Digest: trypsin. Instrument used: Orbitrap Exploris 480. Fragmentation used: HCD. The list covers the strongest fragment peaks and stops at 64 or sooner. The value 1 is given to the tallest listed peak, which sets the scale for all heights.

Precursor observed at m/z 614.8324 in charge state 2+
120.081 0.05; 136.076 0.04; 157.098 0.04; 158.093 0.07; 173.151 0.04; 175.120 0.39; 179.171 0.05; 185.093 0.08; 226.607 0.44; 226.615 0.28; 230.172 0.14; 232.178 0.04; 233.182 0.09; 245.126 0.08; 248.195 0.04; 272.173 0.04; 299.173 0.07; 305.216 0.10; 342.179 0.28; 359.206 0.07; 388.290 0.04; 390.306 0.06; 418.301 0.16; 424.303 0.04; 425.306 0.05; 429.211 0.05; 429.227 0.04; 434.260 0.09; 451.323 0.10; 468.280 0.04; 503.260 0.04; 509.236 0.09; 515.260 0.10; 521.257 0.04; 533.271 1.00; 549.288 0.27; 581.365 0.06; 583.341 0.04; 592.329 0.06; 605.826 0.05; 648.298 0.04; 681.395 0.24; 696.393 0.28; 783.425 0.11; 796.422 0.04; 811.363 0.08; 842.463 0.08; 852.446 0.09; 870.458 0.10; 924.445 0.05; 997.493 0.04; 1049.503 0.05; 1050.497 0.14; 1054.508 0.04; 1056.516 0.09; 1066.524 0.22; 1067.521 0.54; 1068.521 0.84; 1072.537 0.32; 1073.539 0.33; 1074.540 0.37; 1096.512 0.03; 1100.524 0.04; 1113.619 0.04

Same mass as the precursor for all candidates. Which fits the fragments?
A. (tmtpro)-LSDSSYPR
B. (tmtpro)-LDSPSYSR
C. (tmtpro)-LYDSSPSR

Choose C, (tmtpro)-LYDSSPSR.

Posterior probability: 0.99
Fragment ions:
- imm(Y), 136.08
- y1-NH3, 158.09
- y1, 175.12
- y2-NH3, 245.13
- intact tag, 305.22
- y3-NH3, 342.18
- y3, 359.21
- a1, 390.31
- b1, 418.30
- y4-NH3, 429.21
- y5-H2O, 515.26
- y5, 533.27
- b2, 581.37
- prec-H2O(2+), 605.83
- y6, 648.30
- b3, 696.39
- b4, 783.43
- y7, 811.36
- a5, 842.46
- b5-H2O, 852.45
- b5, 870.46